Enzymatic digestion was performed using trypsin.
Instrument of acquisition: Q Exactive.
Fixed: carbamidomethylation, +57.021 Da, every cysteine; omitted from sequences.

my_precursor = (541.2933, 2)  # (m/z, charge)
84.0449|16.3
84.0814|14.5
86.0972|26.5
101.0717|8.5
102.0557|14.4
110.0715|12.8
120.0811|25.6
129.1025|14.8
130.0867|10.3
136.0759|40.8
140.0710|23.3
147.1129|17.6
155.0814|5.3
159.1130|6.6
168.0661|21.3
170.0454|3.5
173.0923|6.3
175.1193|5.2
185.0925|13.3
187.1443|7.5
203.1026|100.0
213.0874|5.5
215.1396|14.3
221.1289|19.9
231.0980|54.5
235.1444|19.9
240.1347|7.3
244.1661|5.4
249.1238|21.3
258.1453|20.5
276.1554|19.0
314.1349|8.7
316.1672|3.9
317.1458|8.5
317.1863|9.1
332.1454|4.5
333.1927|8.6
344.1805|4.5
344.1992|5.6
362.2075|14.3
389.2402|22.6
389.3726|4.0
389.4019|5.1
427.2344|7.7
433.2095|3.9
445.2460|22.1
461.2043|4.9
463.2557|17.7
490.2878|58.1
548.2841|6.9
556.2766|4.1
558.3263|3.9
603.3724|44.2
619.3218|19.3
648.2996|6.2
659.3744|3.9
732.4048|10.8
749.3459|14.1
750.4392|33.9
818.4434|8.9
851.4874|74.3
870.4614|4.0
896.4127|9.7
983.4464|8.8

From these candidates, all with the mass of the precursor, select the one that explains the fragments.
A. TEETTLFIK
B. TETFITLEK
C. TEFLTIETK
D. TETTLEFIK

B; TETFITLEK.

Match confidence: 99%
Marked peaks: 84.0449: imm E-H2O | 84.0814: imm K-NH3 | 86.0972: imm L/I | 102.0557: imm E | 120.0811: imm F | 129.1025: y1-H2O | 130.0867: y1-NH3 | 147.1129: y1 | 187.1443: IT-CO internal | 203.1026: a2 | 213.0874: b2-H2O | 215.1396: IT internal | 221.1289: TF-CO internal | 231.0980: b2 | 249.1238: TF internal | 258.1453: y2-H2O | 276.1554: y2 | 314.1349: b3-H2O | 332.1454: b3 | 344.1805: TLE internal | 344.1992: TFI-H2O internal | 362.2075: TFI internal | 389.2402: y3 | 461.2043: b4-H2O | 463.2557: TFIT internal | 490.2878: y4 | 603.3724: y5 | 750.4392: y6 | 851.4874: y7